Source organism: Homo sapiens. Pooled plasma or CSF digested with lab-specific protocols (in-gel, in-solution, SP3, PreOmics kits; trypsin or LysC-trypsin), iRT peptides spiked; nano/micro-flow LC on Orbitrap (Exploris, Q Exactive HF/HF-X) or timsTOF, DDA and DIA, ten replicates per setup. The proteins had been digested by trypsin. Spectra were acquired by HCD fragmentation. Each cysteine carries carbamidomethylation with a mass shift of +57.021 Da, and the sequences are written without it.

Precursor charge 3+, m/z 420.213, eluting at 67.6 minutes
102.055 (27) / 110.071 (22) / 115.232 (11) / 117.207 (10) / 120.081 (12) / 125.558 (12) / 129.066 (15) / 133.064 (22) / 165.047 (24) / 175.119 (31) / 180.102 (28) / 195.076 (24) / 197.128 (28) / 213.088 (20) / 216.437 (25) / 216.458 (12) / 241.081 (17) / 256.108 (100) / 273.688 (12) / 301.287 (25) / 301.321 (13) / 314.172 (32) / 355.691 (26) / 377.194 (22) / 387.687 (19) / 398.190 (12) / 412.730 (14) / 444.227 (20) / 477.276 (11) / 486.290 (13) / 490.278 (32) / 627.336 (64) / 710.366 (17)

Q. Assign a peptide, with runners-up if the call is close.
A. EEILM[Oxidation]HLW[Oxidation]R (confidence 0.90)

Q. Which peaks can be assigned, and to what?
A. 175.119: y1, 377.194: y2, 490.278: y3, 627.336: y4, 314.172: y4^2, 387.687: y5^2, 444.227: y6^2, 355.691: y5-CH4SO^2, 241.081: b2-H2O, 102.055: a1, 110.071: imm H

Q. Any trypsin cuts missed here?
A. No.

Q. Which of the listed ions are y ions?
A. y1, y2, y3, y4, y5 and y6.

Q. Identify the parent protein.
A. Beta-Ala-His dipeptidase (CNDP1, Q96KN2), residues 335 to 343.

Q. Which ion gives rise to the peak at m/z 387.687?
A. The signal at m/z 387.687 corresponds to y5^2, namely the last 5 residues (MHLWR), charge 2+.